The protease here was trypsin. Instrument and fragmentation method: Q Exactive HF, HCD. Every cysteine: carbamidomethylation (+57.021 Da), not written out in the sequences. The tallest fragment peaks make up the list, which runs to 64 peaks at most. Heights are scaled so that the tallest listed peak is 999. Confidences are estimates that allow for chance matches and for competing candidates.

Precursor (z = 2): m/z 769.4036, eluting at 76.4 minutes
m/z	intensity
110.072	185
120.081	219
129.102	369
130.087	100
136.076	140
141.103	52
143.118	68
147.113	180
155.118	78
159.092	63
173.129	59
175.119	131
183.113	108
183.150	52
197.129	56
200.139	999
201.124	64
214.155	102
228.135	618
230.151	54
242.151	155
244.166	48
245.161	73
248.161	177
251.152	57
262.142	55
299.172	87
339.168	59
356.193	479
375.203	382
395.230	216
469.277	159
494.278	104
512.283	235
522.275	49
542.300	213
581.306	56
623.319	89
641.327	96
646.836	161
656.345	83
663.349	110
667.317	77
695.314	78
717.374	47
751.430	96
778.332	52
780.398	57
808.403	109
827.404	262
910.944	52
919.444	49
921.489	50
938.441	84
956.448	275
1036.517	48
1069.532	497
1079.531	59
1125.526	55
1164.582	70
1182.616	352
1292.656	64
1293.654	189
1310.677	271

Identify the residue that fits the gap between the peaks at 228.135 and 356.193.
The gap comes to 128.058. The residue that fits is glutamine (Q), residue mass 128.059.

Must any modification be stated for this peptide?
Nope.

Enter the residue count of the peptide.
Number of residues: 12.

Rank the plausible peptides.
NIQIIEWEHLDK - firm, 99%

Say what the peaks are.
- 147.113: y1
- 262.142: y2
- 512.283: y4
- 641.327: y5
- 827.404: y6
- 956.448: y7
- 1069.532: y8
- 1182.616: y9
- 1310.677: y10
- 228.135: b2
- 356.193: b3
- 469.277: b4
- 129.102: y1-18
- 130.087: y1-17
- 494.278: y4-18
- 623.319: y5-18
- 938.441: y7-18
- 1292.656: y10-18
- 1293.654: y10-17
- 646.836: y10-18^2
- 339.168: b3-17
- 200.139: a2
- 214.155: IQ-28 internal
- 242.151: IQ internal
- 251.152: HL internal
- 542.300: IIEW internal
- 110.072: Imm-H
- 159.092: Imm-W

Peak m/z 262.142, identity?
The signal at m/z 262.142 corresponds to y2, namely the last 2 residues (DK), charge 1+.

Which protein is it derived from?
Solute carrier family 25 member 44 (SLC25A44, Q96H78), residues 6 to 17.

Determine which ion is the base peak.
mz=200.139; ion=a2; description=the first 2 residues (NI), charge 1+, minus CO